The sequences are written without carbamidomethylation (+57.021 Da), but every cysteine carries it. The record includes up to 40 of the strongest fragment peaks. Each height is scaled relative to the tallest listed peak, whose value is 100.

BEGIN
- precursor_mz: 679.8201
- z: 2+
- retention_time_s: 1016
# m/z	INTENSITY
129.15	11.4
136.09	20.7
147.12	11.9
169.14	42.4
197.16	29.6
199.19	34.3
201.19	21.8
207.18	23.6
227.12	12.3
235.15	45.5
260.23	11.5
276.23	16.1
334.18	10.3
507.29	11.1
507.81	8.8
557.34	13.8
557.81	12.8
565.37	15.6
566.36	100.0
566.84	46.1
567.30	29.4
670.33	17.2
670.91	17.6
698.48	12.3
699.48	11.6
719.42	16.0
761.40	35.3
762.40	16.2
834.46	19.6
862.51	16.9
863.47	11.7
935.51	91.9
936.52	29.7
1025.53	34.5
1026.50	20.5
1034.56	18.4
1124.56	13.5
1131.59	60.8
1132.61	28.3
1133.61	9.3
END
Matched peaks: y1 +K = 147.12 | y6 = 761.40 | y7 +T = 862.51 | y8 +Y = 1025.53 | y9 +V = 1124.56 | b2 +YA = 235.15 | b3 +V = 334.18 | y1-H2O = 129.15 | y2-H2O = 260.23 | b8-NH3 = 935.51 | a2 = 207.18 | p-H2O++ = 670.91 | y6 M+1 = 762.40 | y7 M+1 = 863.47 | b8-NH3 M+1 = 936.52 | y8 M+1 = 1026.50
Possible identities:
* YAVYTPQEEMK, very strong, 99%
Modifications: none | Chemical formula: C61H91N13O20S | Precursor error: +2.4 ppm | Explained intensity: 40% | Bonds covered: 5 of 10 | Residues whose order the peaks leave open: Y1-A2, P6-M10

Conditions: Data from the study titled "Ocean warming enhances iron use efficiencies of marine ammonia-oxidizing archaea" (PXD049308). Sample origin: Nitrosopumilus maritimus SCM1. Recorded for this sample: strain: SCM1; material: whole cells; medium: trace metal clean medium with 1 mM ammonia. Protease for the digest: trypsin. Instrument used: Orbitrap Fusion. The fragment scans are low resolution (about ±0.5 m/z).